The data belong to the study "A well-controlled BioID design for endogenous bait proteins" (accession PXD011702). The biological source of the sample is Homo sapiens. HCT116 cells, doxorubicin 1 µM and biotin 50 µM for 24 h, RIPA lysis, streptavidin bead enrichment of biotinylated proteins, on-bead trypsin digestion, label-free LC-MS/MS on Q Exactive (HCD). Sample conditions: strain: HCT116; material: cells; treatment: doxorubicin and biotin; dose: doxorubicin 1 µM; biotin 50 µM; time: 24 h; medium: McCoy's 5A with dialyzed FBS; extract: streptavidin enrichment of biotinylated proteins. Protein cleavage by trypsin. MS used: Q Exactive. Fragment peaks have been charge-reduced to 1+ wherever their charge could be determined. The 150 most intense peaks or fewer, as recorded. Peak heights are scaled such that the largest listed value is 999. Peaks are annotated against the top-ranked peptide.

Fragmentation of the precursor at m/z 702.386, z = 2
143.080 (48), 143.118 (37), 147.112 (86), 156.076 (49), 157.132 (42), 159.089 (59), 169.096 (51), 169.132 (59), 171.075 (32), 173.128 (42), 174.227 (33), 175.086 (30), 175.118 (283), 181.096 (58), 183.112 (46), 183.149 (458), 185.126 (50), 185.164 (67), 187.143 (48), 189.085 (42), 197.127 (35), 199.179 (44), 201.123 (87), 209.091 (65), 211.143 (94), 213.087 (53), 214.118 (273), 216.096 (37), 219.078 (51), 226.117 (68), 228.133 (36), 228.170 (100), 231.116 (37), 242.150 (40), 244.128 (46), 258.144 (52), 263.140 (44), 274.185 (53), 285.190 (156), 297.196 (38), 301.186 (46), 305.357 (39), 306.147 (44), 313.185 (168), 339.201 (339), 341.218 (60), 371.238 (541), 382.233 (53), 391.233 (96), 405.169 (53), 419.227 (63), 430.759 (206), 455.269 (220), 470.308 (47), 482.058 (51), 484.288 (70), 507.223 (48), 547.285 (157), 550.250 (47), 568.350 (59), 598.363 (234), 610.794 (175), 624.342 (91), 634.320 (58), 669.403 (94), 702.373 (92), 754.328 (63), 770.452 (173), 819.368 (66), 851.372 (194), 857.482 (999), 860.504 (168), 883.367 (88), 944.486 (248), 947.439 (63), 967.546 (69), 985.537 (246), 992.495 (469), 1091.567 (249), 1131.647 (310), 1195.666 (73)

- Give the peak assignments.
  y1 +R (175.12); y2 +V (274.19); y3 +P (371.24); y4 +V (470.31); y6 +GA (598.36); y7 +A (669.40); y8 +T (770.45); y9 +S (857.48); y10 +Q (985.54); y12 +PI (1195.67); b2 +(pyro)-QP (209.09); b3 +P (306.15); b4 +I (419.23); b5 +Q (547.29); b6 +S (634.32); a2 (181.10); a4 (391.23); internal GAV (228.13); internal PIQ (339.20)

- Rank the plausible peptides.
  (pyro)-QPPIQSTAGAVPVR - 99%

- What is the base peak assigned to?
  m/z 857.482: y9, the last 9 residues (STAGAVPVR), charge 1+.

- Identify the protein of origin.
  Microfibrillar-associated protein 1 (MFAP1, P55081), residues 10 to 23.

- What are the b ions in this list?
  b2, b3, b4, b5 and b6.